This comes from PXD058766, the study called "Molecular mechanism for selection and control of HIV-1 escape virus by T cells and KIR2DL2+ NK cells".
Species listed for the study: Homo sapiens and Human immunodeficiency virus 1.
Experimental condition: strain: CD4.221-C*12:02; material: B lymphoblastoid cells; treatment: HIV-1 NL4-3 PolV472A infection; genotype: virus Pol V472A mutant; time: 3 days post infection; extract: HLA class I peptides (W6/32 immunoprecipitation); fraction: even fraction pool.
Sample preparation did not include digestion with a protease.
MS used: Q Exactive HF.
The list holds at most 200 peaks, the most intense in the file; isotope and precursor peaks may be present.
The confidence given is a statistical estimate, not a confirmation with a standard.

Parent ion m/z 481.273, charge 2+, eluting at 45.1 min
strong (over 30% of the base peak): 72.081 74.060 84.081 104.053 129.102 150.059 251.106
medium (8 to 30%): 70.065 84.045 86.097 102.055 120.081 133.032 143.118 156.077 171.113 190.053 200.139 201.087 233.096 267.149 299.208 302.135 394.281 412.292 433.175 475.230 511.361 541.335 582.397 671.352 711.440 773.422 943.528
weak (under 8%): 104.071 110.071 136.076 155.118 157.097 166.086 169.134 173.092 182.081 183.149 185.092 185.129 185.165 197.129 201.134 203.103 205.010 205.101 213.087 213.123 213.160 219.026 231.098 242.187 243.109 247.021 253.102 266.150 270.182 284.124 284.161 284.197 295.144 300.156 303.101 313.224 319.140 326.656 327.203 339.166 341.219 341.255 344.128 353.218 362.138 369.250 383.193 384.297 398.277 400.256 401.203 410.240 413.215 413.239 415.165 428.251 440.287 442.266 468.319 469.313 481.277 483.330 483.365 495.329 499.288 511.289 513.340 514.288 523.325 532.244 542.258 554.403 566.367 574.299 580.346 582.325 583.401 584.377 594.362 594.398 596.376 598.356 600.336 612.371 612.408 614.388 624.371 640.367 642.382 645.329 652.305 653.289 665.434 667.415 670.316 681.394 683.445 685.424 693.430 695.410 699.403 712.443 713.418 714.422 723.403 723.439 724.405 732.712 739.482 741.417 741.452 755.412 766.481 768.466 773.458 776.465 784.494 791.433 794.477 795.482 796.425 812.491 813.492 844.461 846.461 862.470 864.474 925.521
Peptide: VAKIVAETM (confident, 99%)
Mods: none; Formula: C42H76N10O13S; Calculated mass: 960.5314 Da; Intensity explained: 63%; Protein: MKI67 FHA domain-interacting nucleolar phosphoprotein (NIFK, Q9BYG3); Neutral mass: 960.531 Da
Ions assigned: 150.059 is y1, 251.106 is y2, 791.433 is y7, 862.470 is y8, 171.113 is b2, 299.208 is b3, 412.292 is b4, 511.361 is b5, 582.397 is b6, 711.440 is b7, 812.491 is b8, 233.096 is y2-H2O, 362.138 is y3-H2O, 433.175 is y4-H2O, 532.244 is y5-H2O, 645.329 is y6-H2O, 773.422 is y7-H2O, 844.461 is y8-H2O, 394.281 is b4-H2O, 693.430 is b7-H2O, 794.477 is b8-H2O, 143.118 is a2, 384.297 is a4, 483.365 is a5, 554.403 is a6, 683.445 is a7, 784.494 is a8, 173.092 is internal AE-CO, 185.165 is internal IV-CO, 200.139 is internal AK, 201.087 is internal AE, 203.103 is internal ET-CO, 213.087 is internal ET-H2O, 213.160 is internal IV, 231.098 is internal ET, 242.187 is internal KI, 284.124 is internal AET-H2O, 284.197 is internal IVA, 300.156 is internal VAE, 302.135 is internal AET, 313.224 is internal AKI, 341.255 is internal KIV, 401.203 is internal VAET, 413.239 is internal IVAE, 72.081 is Imm-V, 74.060 is Imm-T, 84.045 is Imm-E-H2O, 84.081 is Imm-K-NH3, 86.097 is Imm-L/I, 102.055 is Imm-E, 104.053 is Imm-M, 583.401 is b6 13C, 712.443 is b7 13C, 795.482 is b8-H2O 13C, 813.492 is b8 13C